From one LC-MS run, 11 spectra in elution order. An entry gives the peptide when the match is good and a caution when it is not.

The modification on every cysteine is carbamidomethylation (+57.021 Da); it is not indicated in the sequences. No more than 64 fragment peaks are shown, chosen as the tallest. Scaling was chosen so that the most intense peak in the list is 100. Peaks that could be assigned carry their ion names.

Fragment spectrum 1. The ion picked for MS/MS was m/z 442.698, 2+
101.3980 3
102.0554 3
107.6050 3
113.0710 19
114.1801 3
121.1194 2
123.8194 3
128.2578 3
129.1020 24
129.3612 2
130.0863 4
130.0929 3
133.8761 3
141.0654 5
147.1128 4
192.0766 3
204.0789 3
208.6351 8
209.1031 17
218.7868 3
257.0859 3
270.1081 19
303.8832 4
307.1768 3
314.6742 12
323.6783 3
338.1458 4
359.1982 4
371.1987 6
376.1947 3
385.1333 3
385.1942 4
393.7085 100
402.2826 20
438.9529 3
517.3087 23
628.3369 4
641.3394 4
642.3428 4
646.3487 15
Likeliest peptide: unknown

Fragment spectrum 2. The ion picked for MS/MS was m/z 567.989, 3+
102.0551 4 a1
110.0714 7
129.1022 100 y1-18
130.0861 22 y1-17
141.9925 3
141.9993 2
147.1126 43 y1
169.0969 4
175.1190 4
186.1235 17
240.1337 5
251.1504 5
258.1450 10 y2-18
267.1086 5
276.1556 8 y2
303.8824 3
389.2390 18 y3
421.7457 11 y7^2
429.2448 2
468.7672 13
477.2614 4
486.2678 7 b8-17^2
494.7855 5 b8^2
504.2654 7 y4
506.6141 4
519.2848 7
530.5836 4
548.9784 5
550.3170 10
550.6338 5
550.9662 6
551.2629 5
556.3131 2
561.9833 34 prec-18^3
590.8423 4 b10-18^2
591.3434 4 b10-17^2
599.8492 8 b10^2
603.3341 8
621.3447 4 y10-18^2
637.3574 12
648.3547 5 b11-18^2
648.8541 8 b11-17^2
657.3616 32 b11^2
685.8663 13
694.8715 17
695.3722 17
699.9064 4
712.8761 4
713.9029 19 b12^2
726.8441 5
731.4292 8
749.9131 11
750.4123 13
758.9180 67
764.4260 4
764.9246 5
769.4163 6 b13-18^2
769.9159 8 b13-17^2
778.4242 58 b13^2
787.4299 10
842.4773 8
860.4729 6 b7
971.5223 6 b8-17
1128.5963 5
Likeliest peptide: ELSLFNRKPLDLEK
Posterior probability: 70%

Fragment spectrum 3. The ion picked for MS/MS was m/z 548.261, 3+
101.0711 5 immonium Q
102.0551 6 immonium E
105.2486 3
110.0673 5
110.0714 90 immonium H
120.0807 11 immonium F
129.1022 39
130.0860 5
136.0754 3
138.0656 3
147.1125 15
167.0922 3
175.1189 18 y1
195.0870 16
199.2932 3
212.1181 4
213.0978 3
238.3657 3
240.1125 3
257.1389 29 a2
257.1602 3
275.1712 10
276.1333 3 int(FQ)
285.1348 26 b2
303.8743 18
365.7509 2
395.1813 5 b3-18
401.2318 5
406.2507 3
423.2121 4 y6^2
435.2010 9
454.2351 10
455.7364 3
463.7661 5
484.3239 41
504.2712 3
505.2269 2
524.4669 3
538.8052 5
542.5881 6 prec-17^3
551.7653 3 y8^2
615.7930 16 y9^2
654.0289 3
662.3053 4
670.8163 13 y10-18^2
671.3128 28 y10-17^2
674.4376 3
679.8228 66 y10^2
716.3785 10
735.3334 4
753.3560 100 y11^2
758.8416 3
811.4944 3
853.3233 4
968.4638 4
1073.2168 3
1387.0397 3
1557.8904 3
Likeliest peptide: HFQQQEQERQER
Posterior probability: 95%

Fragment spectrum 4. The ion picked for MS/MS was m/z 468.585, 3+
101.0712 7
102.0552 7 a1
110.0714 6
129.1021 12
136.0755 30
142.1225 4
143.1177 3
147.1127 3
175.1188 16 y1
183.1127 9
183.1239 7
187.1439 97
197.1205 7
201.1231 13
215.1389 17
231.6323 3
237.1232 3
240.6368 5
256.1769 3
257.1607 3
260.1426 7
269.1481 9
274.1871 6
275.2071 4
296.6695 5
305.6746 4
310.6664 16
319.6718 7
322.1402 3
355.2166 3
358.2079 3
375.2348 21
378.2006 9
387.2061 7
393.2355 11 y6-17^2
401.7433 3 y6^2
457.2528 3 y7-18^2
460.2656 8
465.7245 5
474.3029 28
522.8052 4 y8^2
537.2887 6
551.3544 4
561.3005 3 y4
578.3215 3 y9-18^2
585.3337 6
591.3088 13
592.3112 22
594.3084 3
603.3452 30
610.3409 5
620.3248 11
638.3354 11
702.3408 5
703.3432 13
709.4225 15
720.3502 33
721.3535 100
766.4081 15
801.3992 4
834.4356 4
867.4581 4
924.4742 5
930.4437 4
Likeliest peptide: ETELELKEKER
Posterior probability: 35%

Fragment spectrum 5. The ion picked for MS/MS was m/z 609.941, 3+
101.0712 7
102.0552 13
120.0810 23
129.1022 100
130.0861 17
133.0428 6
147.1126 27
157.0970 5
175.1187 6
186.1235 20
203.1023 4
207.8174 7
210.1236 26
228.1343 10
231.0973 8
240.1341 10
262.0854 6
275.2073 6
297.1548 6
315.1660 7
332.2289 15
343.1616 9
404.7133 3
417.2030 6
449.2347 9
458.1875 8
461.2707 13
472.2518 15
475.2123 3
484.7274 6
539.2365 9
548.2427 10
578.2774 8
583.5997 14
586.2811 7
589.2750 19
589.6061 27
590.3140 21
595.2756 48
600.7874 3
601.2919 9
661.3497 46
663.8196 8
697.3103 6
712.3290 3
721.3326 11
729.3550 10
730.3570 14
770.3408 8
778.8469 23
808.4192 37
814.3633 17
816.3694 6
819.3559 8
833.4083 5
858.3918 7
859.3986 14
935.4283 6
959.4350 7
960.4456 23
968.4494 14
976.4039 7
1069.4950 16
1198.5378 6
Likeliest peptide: unknown

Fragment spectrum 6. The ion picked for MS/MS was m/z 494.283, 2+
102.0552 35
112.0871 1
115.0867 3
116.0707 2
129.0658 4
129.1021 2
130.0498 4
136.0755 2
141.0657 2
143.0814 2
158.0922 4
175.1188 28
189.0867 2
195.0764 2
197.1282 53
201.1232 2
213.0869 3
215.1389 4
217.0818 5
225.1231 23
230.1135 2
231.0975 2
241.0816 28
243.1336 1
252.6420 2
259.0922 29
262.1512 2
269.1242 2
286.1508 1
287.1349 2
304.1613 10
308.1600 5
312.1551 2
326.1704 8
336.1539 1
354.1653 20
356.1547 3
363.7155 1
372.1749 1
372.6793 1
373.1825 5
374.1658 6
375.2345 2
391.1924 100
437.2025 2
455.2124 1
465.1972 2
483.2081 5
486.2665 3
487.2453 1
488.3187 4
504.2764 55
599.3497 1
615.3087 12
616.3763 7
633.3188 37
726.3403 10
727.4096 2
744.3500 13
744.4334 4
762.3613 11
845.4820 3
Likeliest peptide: no reliable match

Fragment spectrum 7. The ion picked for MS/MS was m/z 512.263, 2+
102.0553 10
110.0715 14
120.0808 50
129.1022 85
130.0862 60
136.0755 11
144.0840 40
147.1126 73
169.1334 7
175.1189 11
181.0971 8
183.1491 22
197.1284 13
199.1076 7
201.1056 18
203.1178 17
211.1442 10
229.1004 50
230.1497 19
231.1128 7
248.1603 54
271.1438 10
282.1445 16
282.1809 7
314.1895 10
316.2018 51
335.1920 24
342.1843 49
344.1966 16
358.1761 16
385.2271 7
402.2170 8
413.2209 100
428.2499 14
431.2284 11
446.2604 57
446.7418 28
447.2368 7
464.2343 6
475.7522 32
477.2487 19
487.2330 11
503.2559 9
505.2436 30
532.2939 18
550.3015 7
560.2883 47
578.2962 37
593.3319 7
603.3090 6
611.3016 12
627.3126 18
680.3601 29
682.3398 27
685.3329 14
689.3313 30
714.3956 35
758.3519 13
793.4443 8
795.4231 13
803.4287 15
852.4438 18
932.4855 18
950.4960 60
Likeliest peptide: no peptide assigned

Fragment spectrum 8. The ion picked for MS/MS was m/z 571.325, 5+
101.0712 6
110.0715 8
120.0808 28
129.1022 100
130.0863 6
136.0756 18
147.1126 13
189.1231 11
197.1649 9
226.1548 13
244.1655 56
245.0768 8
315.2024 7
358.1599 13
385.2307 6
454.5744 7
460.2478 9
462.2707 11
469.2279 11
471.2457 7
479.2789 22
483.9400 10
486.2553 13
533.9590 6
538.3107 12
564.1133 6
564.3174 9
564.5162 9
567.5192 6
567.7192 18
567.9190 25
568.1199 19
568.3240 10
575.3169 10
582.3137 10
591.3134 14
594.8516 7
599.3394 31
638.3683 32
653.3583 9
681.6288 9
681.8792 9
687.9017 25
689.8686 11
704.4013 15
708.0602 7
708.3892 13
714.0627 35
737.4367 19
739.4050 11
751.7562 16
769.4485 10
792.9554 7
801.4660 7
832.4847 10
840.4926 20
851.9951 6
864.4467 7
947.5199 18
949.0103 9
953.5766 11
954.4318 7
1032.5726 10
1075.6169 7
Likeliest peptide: unknown

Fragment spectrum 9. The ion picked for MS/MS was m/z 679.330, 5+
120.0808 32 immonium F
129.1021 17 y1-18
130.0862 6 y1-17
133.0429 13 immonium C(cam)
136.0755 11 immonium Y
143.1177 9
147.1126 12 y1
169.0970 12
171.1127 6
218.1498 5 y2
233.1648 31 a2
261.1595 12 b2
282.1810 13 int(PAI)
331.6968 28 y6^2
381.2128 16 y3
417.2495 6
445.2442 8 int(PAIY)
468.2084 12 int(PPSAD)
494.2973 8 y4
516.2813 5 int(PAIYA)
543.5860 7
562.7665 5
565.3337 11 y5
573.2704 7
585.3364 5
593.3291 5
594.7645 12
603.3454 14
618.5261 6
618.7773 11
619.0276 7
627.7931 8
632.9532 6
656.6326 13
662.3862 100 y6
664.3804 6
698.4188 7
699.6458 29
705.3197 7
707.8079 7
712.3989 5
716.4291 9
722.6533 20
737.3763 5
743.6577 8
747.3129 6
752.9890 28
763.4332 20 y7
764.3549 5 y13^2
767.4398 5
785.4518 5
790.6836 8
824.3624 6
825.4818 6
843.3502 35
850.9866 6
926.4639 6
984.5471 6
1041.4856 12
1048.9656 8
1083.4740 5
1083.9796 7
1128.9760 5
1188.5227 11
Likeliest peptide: LFPPSADYPDLRKHNNCMAECLTPAIYAK
Posterior probability: 90%
Apparently also in the isolation window: AVM[Oxidation]DDFAAFVEK, charge 2, m/z 679.82; its peaks: b2 at 171.1127, y5 at 593.3291, y8 at 926.4639, y9 at 1041.4856, b10 at 1083.4740, y10 at 1188.5227

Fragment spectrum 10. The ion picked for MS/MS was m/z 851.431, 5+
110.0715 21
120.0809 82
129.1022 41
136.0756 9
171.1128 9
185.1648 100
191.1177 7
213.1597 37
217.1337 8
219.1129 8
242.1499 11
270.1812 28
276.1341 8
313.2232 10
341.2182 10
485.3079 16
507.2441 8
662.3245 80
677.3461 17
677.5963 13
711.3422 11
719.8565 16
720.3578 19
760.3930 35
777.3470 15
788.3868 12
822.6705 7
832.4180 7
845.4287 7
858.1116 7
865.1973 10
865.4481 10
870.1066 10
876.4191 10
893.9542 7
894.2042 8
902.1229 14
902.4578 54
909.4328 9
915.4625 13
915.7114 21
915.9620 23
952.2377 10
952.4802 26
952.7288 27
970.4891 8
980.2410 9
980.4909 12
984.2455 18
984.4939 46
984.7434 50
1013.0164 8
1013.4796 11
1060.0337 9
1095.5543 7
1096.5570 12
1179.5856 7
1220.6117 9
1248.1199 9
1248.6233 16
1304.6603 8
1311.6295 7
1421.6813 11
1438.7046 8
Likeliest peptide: not identified

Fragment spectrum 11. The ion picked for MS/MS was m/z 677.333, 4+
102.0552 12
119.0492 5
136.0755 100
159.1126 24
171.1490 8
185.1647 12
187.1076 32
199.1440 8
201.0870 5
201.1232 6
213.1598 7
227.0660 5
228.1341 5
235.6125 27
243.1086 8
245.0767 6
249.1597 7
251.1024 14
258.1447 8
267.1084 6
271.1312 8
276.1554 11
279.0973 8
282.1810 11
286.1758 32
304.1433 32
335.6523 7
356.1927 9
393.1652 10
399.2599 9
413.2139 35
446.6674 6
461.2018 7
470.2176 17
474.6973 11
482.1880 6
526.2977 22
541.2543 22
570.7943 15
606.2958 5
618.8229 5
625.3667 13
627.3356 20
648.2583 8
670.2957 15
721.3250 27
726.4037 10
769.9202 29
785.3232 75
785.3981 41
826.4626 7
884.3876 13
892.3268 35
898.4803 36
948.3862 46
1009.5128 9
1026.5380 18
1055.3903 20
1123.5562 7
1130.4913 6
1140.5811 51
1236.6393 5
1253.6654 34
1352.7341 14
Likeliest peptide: unknown

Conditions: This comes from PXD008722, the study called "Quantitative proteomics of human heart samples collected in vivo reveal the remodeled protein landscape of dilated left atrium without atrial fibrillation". Sample: Homo sapiens. Recorded for this sample: material: right atrium biopsy; clinical group: mitral valve regurgitation; fraction: 5. The peptides result from digestion with trypsin. Instrument: Q Exactive, HCD.